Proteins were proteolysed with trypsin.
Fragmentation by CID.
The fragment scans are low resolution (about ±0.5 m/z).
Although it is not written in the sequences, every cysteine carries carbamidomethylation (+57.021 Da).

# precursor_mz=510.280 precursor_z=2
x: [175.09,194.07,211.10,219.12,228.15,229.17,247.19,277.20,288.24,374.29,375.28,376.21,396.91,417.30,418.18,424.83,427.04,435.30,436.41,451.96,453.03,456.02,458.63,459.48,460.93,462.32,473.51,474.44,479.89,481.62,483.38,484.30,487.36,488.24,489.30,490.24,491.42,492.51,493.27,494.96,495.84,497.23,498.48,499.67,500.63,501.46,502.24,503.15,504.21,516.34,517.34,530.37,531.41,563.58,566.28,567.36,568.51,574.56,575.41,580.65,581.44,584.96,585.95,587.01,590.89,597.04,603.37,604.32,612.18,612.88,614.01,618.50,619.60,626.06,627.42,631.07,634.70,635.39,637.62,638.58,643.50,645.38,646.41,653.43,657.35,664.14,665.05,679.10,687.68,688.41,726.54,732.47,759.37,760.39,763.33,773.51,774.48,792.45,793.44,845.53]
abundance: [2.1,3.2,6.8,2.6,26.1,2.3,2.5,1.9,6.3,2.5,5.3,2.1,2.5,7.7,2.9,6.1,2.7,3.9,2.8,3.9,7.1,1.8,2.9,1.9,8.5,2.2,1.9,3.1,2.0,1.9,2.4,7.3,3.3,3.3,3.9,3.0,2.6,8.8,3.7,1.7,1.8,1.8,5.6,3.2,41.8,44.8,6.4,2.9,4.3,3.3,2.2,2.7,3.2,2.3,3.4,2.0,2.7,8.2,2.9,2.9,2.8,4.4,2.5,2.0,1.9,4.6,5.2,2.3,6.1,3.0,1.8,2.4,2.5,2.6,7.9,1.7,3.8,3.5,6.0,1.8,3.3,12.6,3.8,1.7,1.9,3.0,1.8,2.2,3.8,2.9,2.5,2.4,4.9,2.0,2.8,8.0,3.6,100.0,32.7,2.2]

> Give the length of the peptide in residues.
It contains 8 residues.

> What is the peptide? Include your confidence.
VQFEVELR (0.99)

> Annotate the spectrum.
ion	m/z
y6	792.45
p-H2O^2	501.46
y6+i	793.44
b2	228.15
y5	645.38
y7^2	460.93
y5-H2O	627.42
y3	417.30
b2-NH3	211.10
y2	288.24
b3	375.28
b5	603.37
b4	504.21
y5+i	646.41
y4	516.34
y3+i	418.18
b6	732.47
b5+i	604.32
b7	845.53
y1	175.09

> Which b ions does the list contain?
b2, b3, b4, b5, b6 and b7.